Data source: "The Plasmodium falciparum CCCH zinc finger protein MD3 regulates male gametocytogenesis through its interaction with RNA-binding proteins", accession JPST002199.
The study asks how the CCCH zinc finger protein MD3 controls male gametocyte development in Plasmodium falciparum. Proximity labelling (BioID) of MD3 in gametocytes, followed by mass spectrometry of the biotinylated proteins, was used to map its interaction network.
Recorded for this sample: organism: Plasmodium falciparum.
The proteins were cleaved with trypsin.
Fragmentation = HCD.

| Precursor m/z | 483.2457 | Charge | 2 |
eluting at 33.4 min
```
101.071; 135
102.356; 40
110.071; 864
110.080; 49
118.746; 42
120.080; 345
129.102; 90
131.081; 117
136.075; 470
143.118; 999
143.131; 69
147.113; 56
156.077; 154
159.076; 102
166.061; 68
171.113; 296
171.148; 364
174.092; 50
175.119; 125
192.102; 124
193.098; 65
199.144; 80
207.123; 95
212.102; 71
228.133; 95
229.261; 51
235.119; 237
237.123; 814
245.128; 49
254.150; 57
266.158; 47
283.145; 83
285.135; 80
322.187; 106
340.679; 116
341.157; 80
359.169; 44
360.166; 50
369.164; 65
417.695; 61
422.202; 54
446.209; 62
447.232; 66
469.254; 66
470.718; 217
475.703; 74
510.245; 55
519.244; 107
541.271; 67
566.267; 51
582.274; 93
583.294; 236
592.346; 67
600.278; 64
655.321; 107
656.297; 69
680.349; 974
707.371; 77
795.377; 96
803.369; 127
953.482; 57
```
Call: GLDPNFFR (confident, 99%)
Precursor mass error: +0.2 ppm | Share of listed intensity explained: 36% | Bond coverage: 6 of 7 | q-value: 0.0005
Peaks accounted for: 143.118 -> a2+, 680.349 -> y5+, 120.080 -> imm(F), 171.113 -> b2+, 583.294 -> y4+, 175.119 -> y1+, 340.679 -> y5++, 322.187 -> y2+, 795.377 -> y6+, 469.254 -> y3+, 566.267 -> y4-NH3+, 359.169 -> int(PNF)